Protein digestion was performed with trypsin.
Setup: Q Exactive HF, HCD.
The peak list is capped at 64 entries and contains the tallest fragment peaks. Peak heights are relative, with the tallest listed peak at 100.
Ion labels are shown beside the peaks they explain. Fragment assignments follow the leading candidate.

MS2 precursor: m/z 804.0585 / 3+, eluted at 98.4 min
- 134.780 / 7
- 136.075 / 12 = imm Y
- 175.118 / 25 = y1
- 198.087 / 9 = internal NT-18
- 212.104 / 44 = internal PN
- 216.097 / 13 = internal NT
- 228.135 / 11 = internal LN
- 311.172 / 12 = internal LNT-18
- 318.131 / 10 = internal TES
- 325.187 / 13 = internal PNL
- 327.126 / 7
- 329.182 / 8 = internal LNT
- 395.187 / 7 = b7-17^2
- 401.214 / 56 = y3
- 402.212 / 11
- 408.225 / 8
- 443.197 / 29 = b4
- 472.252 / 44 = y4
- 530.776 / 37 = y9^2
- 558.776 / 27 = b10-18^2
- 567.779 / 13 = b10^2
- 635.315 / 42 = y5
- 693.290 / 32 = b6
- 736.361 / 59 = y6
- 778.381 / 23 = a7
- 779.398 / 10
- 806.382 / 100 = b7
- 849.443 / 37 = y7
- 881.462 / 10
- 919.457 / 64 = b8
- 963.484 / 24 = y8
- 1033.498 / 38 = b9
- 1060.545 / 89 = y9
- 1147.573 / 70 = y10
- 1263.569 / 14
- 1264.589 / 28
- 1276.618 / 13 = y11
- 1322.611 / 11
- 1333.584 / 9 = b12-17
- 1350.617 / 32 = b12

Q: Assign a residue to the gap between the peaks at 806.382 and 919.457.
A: The spacing of 113.075 matches leucine or isoleucine (L/I), whose residue mass is 113.084.

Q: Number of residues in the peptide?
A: 21 residues long.

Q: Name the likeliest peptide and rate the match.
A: RGNDYSILNTESPNLTYAPER 0.99

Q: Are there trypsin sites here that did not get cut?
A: Cleavage did not occur after R1; the total is 1.